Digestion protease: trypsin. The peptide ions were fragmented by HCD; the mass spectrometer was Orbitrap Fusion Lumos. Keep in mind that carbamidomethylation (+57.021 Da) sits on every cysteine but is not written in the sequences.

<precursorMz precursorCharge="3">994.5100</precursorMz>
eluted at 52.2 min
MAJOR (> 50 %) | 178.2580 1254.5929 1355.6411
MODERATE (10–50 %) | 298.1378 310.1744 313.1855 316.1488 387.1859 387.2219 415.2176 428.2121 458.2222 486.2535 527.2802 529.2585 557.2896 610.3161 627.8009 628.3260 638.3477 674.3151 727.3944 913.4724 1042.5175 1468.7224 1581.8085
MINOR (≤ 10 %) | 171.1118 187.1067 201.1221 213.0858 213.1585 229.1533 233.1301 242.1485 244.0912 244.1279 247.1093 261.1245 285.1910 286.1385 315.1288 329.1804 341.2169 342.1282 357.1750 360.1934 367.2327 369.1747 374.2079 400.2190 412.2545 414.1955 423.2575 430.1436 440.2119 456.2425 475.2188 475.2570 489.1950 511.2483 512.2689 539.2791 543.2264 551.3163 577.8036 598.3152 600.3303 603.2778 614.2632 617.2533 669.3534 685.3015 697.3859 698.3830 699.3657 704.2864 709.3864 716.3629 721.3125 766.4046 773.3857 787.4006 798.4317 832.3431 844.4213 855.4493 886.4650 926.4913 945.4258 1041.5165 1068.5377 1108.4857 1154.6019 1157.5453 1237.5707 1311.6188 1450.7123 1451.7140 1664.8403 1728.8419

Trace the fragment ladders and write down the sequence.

Precursor m/z 994.5100 at 3+ works out to 2980.508 Da neutral mass.

From the C-terminus, the y series, with water plus one proton (19.018) as its origin:
y2 310.1744: +291.1566 = a gap that could be K + Y
y3 423.2575: +113.0831 = L/I
y4 551.3163: +128.0588 = Q
y5 638.3477: +87.0314 = S
y6 766.4046: +128.0569 = Q
y7 913.4724: +147.0678 = F
y8 1042.5175: +129.0451 = E
y9 1157.5453: +115.0278 = D
y10 1254.5929: +97.0476 = P
y11 1355.6411: +101.0482 = T
y12 1468.7224: +113.0813 = L/I
y13 1581.8085: +113.0861 = L/I
y14 1728.8419: +147.0334 = M(+15.99)
Subtract the last y ion from the whole peptide (MH+): 1252.67 = a gap, left open

b ions: N-terminus first, starting mass one proton (1.007):
b2 201.1221: +200.1148 = a gap that could be L/I + S, or T + V
b3 316.1488: +115.0267 = D
b4 415.2176: +99.0688 = V
b5 486.2535: +71.0359 = A
b6 557.2896: +71.0361 = A
b7 628.3260: +71.0364 = A
b8 727.3944: +99.0684 = V
b9 798.4317: +71.0373 = A
b10 855.4493: +57.0176 = G
b11 926.4913: +71.0420 = A
b12 1041.5165: +115.0252 = D
b13 1154.6019: +113.0854 = L/I

Across the two ladders, b 1154.6019 to the complement of y 1728.8419: 99.08 = V

These singly charged ions give only part of the sequence: <200.1148>DVAAAVAGADLVM(ox)LLTPDEFQSQL<291.1566>. L = Leu or Ile.

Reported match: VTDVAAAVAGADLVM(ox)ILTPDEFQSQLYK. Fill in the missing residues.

The gap of 200.1148 is VT, calculated 200.116.
The gap of 291.1566 is YK, calculated 291.158.
Total: 2980.510 Da calculated, 2980.508 Da from the precursor.

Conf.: firm
Assignments:
| m/z | ion |
|---|---|
| 171.1118 | internal-VA |
| 201.1221 | b2 |
| 213.0858 | internal-PD |
| 213.1585 | internal-LV |
| 233.1301 | internal-M(ox)I-28 |
| 242.1485 | internal-QL |
| 244.0912 | internal-GAD |
| 247.1093 | internal-VM(ox) |
| 261.1245 | internal-M(ox)I |
| 286.1385 | internal-DVA |
| 298.1378 | b3-18 |
| 310.1744 | y2 |
| 313.1855 | internal-VAAA |
| 315.1288 | internal-AGAD |
| 316.1488 | b3 |
| 329.1804 | internal-SQL |
| 342.1282 | internal-PDE |
| 357.1750 | internal-DVAA |
| 360.1934 | internal-LVM(ox) |
| 374.2079 | internal-M(ox)IL |
| 387.1859 | internal-TDVA |
| 387.2219 | a4 |
| 415.2176 | b4 |
| 423.2575 | y3 |
| 475.2188 | internal-DLVM(ox) |
| 475.2570 | internal-M(ox)ILT |
| 486.2535 | b5 |
| 489.1950 | internal-PDEF |
| 539.2791 | b6-18 |
| 551.3163 | y4 |
| 557.2896 | b6 |
| 600.3303 | a7 |
| 610.3161 | b7-18 |
| 617.2533 | internal-PDEFQ |
| 627.8009 | y10(2+) |
| 628.3260 | b7 |
| 638.3477 | y5 |
| 704.2864 | internal-PDEFQS |
| 709.3864 | b8-18 |
| 727.3944 | b8 |
| 766.4046 | y6 |
| 798.4317 | b9 |
| 855.4493 | b10 |
| 913.4724 | y7 |
| 926.4913 | b11 |
| 1041.5165 | b12 |
| 1042.5175 | y8 |
| 1154.6019 | b13 |
| 1157.5453 | y9 |
| 1237.5707 | y10-17 |
| 1254.5929 | y10 |
| 1355.6411 | y11 |
| 1450.7123 | y12-18 |
| 1451.7140 | y12-18 M+1 |
| 1468.7224 | y12 |
| 1581.8085 | y13 |
| 1664.8403 | y14-64 |
| 1728.8419 | y14 |